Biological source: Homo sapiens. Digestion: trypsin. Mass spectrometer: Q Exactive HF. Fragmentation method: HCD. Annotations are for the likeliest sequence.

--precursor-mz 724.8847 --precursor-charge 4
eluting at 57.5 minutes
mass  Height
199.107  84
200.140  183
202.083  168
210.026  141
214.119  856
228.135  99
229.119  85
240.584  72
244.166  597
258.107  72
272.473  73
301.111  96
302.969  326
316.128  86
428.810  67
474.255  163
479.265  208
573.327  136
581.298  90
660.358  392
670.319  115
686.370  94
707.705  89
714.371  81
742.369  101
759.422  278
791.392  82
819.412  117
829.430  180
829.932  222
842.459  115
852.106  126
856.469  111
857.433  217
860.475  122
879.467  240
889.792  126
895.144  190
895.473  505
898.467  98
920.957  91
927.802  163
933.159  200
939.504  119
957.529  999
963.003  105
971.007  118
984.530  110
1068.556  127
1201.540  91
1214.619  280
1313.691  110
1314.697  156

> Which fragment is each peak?
244.166 = y2 +PK, 474.255 = y4 +TE, 573.327 = y5 +V, 660.358 = y6 +S, 759.422 = y7 +V, 860.475 = y8 +T, 957.529 = y9 +P, 479.265 = y9 2+, 1214.619 = y11 +EQ, 1313.691 = y12 +V, 842.459 = y15 2+ +EKI, 857.433 = y23 3+, 895.144 = y24 3+ +L, 933.159 = y25 3+ +N, 214.119 = b2 +VN, 229.119 = y4-NH3 2+, 939.504 = y9-H2O, 1068.556 = y10-NH3, 898.467 = y16-NH3 2+, 199.107 = int(PT), 200.140 = int(NL-CO), 228.135 = int(NL), 258.107 = int(EQ), 895.473 = y24 3+ iso1, 1314.697 = y12 iso1

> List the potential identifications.
  VNLDSEQAVKEEKIVEQPTVSVTEPK (prob. 99%)

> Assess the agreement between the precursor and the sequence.
Calculated m/z: 724.8842; error: +0.7 ppm.

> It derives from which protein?
DNA polymerase delta subunit 3 (POLD3, Q15054), residues 249 to 274.

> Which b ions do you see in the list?
b2.